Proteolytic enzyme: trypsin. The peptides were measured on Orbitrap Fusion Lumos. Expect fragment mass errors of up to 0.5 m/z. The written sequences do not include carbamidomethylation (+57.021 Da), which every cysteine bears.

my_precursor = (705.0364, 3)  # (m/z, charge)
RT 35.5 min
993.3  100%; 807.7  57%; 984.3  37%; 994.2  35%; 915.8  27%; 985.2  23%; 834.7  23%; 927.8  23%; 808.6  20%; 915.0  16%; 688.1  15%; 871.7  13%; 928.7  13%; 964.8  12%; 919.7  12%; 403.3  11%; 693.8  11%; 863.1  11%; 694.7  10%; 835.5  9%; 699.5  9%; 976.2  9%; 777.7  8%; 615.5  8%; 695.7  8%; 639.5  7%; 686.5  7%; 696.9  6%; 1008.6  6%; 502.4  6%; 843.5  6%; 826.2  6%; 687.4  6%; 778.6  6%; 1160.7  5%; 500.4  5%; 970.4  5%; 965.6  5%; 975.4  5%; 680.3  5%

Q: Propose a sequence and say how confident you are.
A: KGVSQPQPGRENFQNWLK
Confidence in the match: 99%

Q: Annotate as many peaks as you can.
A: b5+ (500.4) | b14++ (777.7) | y13++ (807.7) | b15++ (834.7) | y14++ (871.7) | y15++ (915.0) | b16++ (927.8) | y16++ (964.8) | b17++ (984.3) | y17++ (993.3)

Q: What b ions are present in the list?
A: b5, b14, b15, b16 and b17.

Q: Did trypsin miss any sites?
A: 2 in total, after K1 and R10.

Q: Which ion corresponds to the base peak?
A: It is y17++ at m/z 993.3: the last 17 residues (GVSQPQPGRENFQNWLK), charge 2+.

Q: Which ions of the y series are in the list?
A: y13, y14, y15, y16 and y17.